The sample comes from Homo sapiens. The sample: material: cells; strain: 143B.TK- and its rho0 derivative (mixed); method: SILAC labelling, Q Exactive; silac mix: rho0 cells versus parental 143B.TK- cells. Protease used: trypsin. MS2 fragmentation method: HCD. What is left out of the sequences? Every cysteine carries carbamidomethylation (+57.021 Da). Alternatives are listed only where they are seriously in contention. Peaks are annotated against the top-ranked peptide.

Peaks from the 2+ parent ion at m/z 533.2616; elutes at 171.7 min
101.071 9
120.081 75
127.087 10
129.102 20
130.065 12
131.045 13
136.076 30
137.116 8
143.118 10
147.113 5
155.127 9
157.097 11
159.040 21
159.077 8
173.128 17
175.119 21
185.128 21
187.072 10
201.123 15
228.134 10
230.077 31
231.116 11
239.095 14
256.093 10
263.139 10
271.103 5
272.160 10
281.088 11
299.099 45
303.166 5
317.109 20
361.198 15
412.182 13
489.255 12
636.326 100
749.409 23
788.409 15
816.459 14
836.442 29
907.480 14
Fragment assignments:
| m/z | ion |
|---|---|
| 175.119 | y_1 +R |
| 361.198 | y_2 +W |
| 489.255 | y_3 +Q |
| 636.326 | y_4 +F |
| 749.409 | y_5 +I |
| 836.442 | y_6 +S |
| 907.480 | y_7 +A |
| 159.040 | b_1 +[+43.0058]-D |
| 230.077 | b_2 +A |
| 317.109 | b_3 +S |
| 299.099 | b_3-H2O |
| 412.182 | b_4-H2O |
| 131.045 | a_1 |
| 159.077 | int(AS) |
| 173.128 | int(SI-CO) |
| 201.123 | int(SI) |
| 272.160 | int(ASI) |
| 101.071 | immonium Q |
| 120.081 | immonium F |
Match: [+43.0058]-DASIFQWR (near certain, 99%)
Formula: C48H68N14O14
Calculated monoisotopic mass: 1064.5039 Da
Precursor mass error: +4.4 ppm
Backbone bonds with an ion: 7 of 7
Source protein: Echinoderm microtubule-associated protein-like 3 (EML3, Q32P44)
Residues: 861-868
Protein's organism: Homo sapiens
Neutral mass: 1064.509 Da
Residues whose order the peaks leave open: none